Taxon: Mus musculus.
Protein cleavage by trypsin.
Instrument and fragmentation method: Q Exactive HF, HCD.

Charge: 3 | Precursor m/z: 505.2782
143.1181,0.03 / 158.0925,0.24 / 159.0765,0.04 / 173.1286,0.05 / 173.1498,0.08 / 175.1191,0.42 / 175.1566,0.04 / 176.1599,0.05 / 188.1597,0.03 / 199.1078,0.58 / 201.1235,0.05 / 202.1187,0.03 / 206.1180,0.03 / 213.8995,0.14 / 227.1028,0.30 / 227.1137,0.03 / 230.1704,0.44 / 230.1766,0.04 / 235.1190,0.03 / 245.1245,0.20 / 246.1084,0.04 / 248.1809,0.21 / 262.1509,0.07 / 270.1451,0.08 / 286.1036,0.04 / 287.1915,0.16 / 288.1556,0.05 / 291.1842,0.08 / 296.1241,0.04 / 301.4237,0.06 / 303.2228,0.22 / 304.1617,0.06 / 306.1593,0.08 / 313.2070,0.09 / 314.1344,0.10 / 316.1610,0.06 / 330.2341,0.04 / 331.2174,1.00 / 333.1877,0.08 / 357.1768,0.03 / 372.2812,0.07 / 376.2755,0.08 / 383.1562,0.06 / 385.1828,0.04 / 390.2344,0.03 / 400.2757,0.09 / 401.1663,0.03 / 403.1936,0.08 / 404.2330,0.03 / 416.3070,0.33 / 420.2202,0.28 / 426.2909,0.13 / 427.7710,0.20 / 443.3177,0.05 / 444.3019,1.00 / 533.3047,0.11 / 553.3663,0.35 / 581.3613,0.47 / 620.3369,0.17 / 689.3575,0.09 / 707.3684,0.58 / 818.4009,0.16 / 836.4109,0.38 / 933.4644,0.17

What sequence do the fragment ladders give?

The precursor m/z of 505.2782 at charge 3+ translates to a neutral mass of 1512.813 Da.

y ladder from the C-terminus, baseline water + proton = 19.018:
y1 175.1191: +156.1013 = R
y2 262.1509: +87.0318 = S
y3 333.1877: +71.0368 = A
y4 420.2202: +87.0325 = S
y5 533.3047: +113.0845 = L/I
y6 620.3369: +87.0322 = S
y7 707.3684: +87.0315 = S
y8 836.4109: +129.0425 = E
y9 933.4644: +97.0535 = P
Remainder from the last y ion to MH+: 580.36 = residues not identified by this step

For the b series, read from the N-terminus and start from a proton (1.007):
b1 331.2174: +330.2101 = T with the terminal +229.16
b2 444.3019: +113.0845 = L/I
b3 581.3613: +137.0594 = H

Matched peptide: [+229.1629]-TIHPESSISASR. Calculated mass: 1512.810 Da. The steps do not tell L from I, so the letters chosen there are not shown by the ladders.

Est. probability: 99%
Peak assignments: [(175.1191, "y1+"), (262.1509, "y2+"), (333.1877, "y3+"), (420.2202, "y4+"), (533.3047, "y5+"), (620.3369, "y6+"), (707.3684, "y7+"), (836.4109, "y8+"), (933.4644, "y9+"), (331.2174, "b1+"), (444.3019, "b2+"), (581.3613, "b3+"), (291.1842, "b3++"), (404.2330, "b5++"), (158.0925, "y1-NH3+"), (245.1245, "y2-NH3+"), (316.1610, "y3-NH3+"), (403.1936, "y4-NH3+"), (689.3575, "y7-H2O+"), (818.4009, "y8-H2O+"), (426.2909, "b2-H2O+"), (303.2228, "a1+"), (416.3070, "a2+"), (553.3663, "a3+"), (159.0765, "SA internal"), (173.1286, "SI-CO internal"), (199.1078, "PE-CO internal"), (201.1235, "SI internal"), (227.1028, "PE internal"), (235.1190, "HP internal"), (246.1084, "SAS internal"), (270.1451, "SSI-H2O internal"), (288.1556, "SSI internal"), (296.1241, "PES-H2O internal"), (314.1344, "PES internal"), (401.1663, "PESS internal"), (230.1704, "cleaved tag")]